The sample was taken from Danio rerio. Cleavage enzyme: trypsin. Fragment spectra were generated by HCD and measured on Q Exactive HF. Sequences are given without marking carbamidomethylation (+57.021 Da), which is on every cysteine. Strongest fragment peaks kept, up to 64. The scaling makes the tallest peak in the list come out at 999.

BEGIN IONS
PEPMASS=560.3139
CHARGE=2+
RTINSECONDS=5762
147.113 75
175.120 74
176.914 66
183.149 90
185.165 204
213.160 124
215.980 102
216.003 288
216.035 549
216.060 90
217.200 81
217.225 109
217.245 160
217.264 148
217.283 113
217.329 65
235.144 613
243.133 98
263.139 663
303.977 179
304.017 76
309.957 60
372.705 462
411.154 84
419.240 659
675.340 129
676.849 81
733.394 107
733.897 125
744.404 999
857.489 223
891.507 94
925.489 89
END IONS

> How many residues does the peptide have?
It contains 9 residues.

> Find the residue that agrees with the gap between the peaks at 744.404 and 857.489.
The spacing comes out at 113.085. That corresponds to leucine or isoleucine (L/I), residue mass 113.084.

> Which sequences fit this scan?
YVIPLDPFR (0.95)

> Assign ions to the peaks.
175.120 = y1, 185.165 = int VI-CO, 213.160 = int VI, 235.144 = a2, 263.139 = b2, 372.705 = y6²⁺, 419.240 = y3, 744.404 = y6, 857.489 = y7

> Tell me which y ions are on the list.
y1, y3, y6 and y7.

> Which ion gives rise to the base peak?
The peak at m/z 744.404 comes from y6, that is, the last 6 residues (PLDPFR), charge 1+.

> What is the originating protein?
Retinoid isomerohydrolase (rpe65a, Q6PBW5), residues 368 to 376.

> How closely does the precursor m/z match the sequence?
The expected m/z is 560.3135, making the error +0.7 ppm.